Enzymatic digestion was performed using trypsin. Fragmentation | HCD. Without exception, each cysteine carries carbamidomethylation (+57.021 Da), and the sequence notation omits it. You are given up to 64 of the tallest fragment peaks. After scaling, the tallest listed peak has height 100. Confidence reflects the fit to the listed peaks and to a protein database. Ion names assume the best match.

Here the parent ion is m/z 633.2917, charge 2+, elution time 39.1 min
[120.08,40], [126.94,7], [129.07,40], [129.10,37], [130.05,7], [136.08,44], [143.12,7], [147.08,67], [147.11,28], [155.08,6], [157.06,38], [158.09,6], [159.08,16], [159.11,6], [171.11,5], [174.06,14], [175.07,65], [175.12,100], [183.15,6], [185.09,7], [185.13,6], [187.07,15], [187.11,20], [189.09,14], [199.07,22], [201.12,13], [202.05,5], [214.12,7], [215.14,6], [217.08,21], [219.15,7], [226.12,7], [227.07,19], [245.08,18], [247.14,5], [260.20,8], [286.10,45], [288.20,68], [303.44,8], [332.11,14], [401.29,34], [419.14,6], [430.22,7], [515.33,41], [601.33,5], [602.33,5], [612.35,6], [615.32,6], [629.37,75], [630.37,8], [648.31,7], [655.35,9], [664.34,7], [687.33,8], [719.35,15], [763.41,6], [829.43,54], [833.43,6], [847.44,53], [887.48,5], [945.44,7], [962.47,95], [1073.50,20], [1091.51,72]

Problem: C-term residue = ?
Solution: It is arginine (R).

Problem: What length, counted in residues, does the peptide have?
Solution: 10 residues in total.

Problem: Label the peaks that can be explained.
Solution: 147.08 is a2; 157.06 is b2-H2O; 158.09 is y1-NH3; 175.07 is b2; 175.12 is y1; 189.09 is int(SE-CO); 199.07 is int(SE-H2O); 217.08 is int(SE); 227.07 is int(ED-H2O); 245.08 is int(ED); 286.10 is b3-H2O; 288.20 is y2; 332.11 is int(SED); 401.29 is y3; 419.14 is b4; 515.33 is y4; 612.35 is y5-NH3; 629.37 is y5; 847.44 is y6; 945.44 is y7-NH3; 962.47 is y7; 1073.50 is y8-H2O; 1091.51 is y8

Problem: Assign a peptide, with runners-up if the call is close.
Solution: SSEDW[Dioxidation]NNLLR
Probability correct: 90%
Next best: none in contention

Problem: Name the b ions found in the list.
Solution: b2 and b4.

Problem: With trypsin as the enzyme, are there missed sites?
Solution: No missed cleavages.